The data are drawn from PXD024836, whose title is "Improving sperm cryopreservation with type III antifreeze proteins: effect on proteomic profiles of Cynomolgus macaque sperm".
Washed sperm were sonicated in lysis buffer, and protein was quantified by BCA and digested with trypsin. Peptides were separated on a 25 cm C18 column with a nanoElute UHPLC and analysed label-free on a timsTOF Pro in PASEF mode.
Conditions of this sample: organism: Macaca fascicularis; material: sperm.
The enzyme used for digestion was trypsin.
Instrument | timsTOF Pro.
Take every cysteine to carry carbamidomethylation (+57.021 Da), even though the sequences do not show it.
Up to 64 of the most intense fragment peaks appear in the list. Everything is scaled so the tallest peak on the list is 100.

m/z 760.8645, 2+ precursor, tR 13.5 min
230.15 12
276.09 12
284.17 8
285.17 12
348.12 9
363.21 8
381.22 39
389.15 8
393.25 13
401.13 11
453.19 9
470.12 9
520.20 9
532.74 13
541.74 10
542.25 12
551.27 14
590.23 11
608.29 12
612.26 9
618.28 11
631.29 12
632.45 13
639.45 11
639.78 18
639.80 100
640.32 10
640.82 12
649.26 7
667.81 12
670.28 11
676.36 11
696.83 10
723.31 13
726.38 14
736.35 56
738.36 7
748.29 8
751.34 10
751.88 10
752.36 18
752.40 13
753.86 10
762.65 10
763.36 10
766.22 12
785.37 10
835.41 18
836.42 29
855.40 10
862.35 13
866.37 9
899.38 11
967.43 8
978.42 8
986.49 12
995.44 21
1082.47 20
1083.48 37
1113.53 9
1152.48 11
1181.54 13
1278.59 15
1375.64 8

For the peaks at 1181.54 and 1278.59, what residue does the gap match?
Between the peaks lies a gap of 97.05, matching proline (P), for which the residue mass is 97.05.

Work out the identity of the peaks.
| m/z | ion |
|---|---|
| 284.17 | y2 |
| 363.21 | y3-H2O |
| 381.22 | y3 |
| 532.74 | y9-H2O^2+ |
| 541.74 | y9^2+ |
| 631.29 | y11-NH3^2+ |
| 639.80 | y11^2+ |
| 736.35 | y6 |
| 785.37 | b7 |
| 835.41 | y7 |
| 978.42 | y8-NH3 |
| 995.44 | y8 |
| 1082.47 | y9 |
| 1181.54 | y10 |
| 1278.59 | y11 |

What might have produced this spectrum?
ELPVSCVSMHPHK
Chance of being right: 99%

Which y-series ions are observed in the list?
y2, y3, y6, y7, y8, y9, y10 and y11.

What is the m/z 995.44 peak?
m/z 995.44 is labelled y8, which refers to the last 8 residues (CVSMHPHK), charge 1+.

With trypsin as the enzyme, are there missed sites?
None.